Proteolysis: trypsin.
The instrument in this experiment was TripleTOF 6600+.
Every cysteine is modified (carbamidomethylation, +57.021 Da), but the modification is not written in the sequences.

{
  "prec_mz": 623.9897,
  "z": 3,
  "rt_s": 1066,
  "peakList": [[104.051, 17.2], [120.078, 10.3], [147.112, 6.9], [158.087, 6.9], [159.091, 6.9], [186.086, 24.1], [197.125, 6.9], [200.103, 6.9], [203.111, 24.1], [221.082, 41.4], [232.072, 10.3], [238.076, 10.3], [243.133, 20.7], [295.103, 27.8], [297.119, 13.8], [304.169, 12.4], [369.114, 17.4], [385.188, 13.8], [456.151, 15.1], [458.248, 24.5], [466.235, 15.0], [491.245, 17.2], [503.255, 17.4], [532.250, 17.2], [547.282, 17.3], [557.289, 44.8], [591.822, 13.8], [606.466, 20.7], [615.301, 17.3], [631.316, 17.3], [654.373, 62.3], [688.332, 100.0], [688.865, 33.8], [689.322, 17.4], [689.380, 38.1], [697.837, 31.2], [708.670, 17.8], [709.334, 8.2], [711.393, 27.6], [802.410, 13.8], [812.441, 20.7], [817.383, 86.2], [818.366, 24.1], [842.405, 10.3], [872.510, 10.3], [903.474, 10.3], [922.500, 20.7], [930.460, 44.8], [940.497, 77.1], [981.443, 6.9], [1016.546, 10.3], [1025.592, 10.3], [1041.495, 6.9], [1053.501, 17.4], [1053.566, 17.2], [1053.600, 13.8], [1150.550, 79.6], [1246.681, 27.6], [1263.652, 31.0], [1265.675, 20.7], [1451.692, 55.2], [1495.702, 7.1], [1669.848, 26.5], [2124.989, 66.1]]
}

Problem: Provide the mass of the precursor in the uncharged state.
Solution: Take the m/z, subtract 1.00728, multiply what remains by 3, and you get 1868.947 Da.

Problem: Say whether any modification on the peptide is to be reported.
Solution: No.

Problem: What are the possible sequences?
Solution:
- RFPGPVGTQIEGQVDNR - 99%

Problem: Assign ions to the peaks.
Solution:
ion	m/z
imm F	120.078
b4	458.248
y4	503.255
b11++	591.822
y5	631.316
b6	654.373
y6	688.332
b7	711.393
b8	812.441
y7	817.383
b9-H2O	922.500
y8	930.460
b9	940.497
a10	1025.592
y9-NH3	1041.495
b10	1053.600